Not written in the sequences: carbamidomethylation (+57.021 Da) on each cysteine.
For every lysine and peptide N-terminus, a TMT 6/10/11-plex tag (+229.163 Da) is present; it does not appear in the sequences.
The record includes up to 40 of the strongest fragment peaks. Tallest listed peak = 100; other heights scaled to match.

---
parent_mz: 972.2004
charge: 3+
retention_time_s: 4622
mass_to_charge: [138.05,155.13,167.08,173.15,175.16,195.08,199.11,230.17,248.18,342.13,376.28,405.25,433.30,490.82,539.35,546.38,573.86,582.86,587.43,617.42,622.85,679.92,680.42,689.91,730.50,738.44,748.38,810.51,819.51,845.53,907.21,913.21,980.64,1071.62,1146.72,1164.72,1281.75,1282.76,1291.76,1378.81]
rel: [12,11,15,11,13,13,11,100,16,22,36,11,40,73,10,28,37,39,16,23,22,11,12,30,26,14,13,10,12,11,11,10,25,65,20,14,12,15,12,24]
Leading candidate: KGPRT[+79.9663]PS[+79.9663]PPPPIPEDIALGK
How sure: very strong, 99%
Modifications: phosphorylation on T5 and phosphorylation on S7
Molecular formula: C118[13C]12H217N28[15N]3O39P2
Bond coverage: 11 of 19
Source protein: Zinc finger CCCH domain-containing protein 13 (ZC3H13, Q5T200)
Protein positions: 259-278
Species: Homo sapiens
Observed mass: 2913.579 Da
Order not fixed by the main ion series: G2-P8, P11-I12, P13-E14
Fragment ions:
- 230.17: intact tag
- 342.13: int PED
- 376.28: y1
- 405.25: int PPPI
- 433.30: y2
- 490.82: b5-98^2
- 539.35: b6-98^2
- 546.38: y3
- 587.43: b1
- 617.42: y4
- 622.85: b7-98^2
- 689.91: y11^2
- 730.50: y5
- 738.44: y12^2
- 845.53: y6
- 980.64: b5-98
- 1071.62: y8
- 1281.75: y10
- 1282.76: y10+i
- 1378.81: y11

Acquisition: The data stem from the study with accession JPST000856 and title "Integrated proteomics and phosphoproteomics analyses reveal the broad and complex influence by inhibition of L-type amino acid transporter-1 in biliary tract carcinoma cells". The sample originates from Homo sapiens. Four biliary tract cancer cell lines were treated with the LAT1-specific inhibitor JPH203 to examine changes in protein expression and phosphorylation signalling. Treated and control samples of each cell line were labelled with tandem mass tags and analysed as whole proteome and as IMAC-enriched phosphoproteome, each labelled set split into several fractions. Conditions of this sample: strain: HuCCT1; material: biliary tract cancer cells; extract: IMAC phosphopeptide enrichment. Peptides were generated by digestion with trypsin. MS used: Q Exactive.